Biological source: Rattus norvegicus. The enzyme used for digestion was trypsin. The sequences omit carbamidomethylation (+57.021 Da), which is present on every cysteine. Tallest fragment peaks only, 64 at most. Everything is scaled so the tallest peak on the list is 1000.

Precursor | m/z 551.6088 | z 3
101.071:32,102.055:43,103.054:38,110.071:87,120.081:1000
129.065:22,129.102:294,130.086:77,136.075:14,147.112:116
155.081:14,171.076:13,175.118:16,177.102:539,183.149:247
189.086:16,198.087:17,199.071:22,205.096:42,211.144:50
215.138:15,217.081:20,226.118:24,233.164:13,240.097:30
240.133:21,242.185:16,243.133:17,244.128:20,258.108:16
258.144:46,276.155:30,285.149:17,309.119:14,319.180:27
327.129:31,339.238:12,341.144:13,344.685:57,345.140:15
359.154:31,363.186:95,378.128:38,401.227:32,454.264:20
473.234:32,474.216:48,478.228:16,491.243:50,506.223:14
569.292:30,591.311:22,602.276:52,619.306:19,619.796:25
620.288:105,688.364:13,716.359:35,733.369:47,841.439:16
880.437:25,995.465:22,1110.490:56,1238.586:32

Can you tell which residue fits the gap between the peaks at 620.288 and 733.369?
gap=113.081; residue=leucine or isoleucine (L/I); residue mass=113.084

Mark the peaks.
{"y1": 147.112, "y2": 276.155, "y3": 363.186, "y4": 491.243, "y5": 620.288, "y6": 733.369, "y7": 880.437, "y8": 995.465, "y9": 1110.490, "y10": 1238.586, "y10++": 619.796, "b2": 205.096, "y1-H2O": 129.102, "y1-NH3": 130.086, "y2-H2O": 258.144, "y4-H2O": 473.234, "y4-NH3": 474.216, "y5-H2O": 602.276, "a2": 177.102, "int(PI-CO)": 183.149, "int(SE-CO)": 189.086, "int(SE-H2O)": 199.071, "int(PI)": 211.144, "int(LE-CO)": 215.138, "int(SE)": 217.081, "int(EQ-H2O)": 240.097, "int(IK)": 242.185, "int(LE)": 243.133, "int(KD)": 244.128, "int(EQ)": 258.108, "int(EQS-H2O)": 327.129, "int(PIK)": 339.238, "int(EQS)": 345.140, "int(KDD)": 359.154, "int(DDF)": 378.128, "int(PIKD)": 454.264, "int(KDDF)": 506.223, "int(PIKDD)": 569.292, "int(PIKDDF)": 716.359, "Imm-Q": 101.071, "Imm-E": 102.055, "Imm-F": 120.081}

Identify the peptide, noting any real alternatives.
GFPIKDDFLEQSEK, probability 0.99

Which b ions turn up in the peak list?
b2.

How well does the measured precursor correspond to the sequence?
Using the theoretical m/z of 551.6104, one obtains an error of -2.9 ppm.